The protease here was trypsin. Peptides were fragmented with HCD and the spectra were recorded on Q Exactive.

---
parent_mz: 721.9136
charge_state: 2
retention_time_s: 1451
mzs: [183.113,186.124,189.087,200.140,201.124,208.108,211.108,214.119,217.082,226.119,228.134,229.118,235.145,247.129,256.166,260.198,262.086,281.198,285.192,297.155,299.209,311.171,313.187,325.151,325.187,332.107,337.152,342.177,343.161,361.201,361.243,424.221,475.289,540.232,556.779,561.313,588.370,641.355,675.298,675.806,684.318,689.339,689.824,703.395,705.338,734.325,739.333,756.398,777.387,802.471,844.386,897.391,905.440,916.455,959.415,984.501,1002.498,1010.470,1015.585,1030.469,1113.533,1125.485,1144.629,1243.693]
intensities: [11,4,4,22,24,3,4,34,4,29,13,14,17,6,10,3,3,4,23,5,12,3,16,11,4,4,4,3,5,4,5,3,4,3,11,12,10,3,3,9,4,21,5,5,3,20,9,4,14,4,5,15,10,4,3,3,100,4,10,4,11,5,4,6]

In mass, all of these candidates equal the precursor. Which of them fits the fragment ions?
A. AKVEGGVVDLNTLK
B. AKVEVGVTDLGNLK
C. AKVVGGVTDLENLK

AKVEGGVVDLNTLK (A). Matched ions (b and y): 12 for A, 6 for B and 5 for C.

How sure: confident, 99%
Assigned peaks: 183.113 b(2)-NH3; 200.140 b(2); 260.198 y(2); 281.198 b(3)-H2O; 299.209 b(3); 361.243 y(3); 475.289 y(4); 588.370 y(5); 641.355 b(7); 703.395 y(6); 802.471 y(7); 1015.585 y(10); 1144.629 y(11); 1243.693 y(12)